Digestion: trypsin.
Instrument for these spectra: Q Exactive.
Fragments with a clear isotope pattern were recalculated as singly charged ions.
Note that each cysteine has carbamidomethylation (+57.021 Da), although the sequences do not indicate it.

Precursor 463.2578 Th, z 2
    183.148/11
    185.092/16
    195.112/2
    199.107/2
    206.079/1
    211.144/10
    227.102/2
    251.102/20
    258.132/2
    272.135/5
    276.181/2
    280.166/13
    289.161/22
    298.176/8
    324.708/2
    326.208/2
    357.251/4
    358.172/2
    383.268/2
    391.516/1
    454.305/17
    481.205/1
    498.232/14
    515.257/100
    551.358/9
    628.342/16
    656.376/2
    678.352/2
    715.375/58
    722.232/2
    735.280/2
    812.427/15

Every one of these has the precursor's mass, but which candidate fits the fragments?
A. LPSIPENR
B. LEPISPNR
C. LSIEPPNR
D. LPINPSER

Select A (LPSIPENR).

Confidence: 99%
Ion assignments:
183.15	a2
185.09	int(PS)
199.11	int(PE-CO)
211.14	b2
227.10	int(PE)
258.13	y4++
272.14	y2-NH3
280.17	b3-H2O
289.16	y2
298.18	b3
498.23	y4-NH3
515.26	y4
628.34	y5
715.38	y6
812.43	y7